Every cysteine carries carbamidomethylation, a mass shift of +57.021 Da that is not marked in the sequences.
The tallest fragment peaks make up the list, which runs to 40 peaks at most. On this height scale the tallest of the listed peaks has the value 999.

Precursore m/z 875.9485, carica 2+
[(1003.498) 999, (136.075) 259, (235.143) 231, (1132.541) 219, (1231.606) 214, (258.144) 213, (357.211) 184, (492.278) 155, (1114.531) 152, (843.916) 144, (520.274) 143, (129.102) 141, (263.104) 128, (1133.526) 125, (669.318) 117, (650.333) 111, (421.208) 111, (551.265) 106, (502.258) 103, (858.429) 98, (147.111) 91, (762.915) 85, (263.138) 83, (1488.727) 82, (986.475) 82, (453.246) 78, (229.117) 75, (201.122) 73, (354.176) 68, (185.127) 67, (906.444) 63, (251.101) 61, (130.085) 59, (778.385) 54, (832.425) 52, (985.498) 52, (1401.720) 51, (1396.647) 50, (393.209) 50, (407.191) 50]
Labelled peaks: 147.11 (y1 +K) | 551.27 (y5) | 650.33 (y6 +V) | 778.39 (y7 +Q) | 906.44 (y9 +GA) | 1003.50 (y10 +P) | 502.26 (y10 2+) | 1132.54 (y11 +E) | 1231.61 (y12 +V) | 1401.72 (y14 +GL) | 1488.73 (y15 +S) | 263.14 (b2 +VY) | 407.19 (b4 +SG) | 520.27 (b5 +L) | 129.10 (y1-H2O) | 130.09 (y1-NH3) | 985.50 (y10-H2O) | 986.48 (y10-NH3) | 1114.53 (y11-H2O) | 235.14 (a2) | 492.28 (a5) | 201.12 (VT internal) | 229.12 (VE internal) | 251.10 (YS internal) | 258.14 (SGL internal) | 354.18 (PGAQ internal) | 357.21 (SGLV internal) | 421.21 (YSGL internal) | 453.25 (PGAQV internal) | 136.08 (immonium Y)
First choice: VYSGLVEPGAQVTN(deam)STK
Confidence: probable
Runners-up: n/a
Modified residues: deamidation on N14 | Calculated monoisotopic mass: 1749.8785 Da | Precursor error: +2.3 ppm | Matched intensity: 83% | Cleavages seen: 11 of 16 | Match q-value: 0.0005 | Precursor neutral mass: 1749.882 Da | Order not fixed by the main ion series: V1-Y2, G9-A10, T13-T16

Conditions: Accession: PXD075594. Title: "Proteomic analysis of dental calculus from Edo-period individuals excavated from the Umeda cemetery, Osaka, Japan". Conditions of this sample: organism: Homo sapiens; material: dental calculus (archaeological). Proteolytic enzyme: trypsin. Spectra were acquired by HCD fragmentation; the instrument was Q Exactive Plus.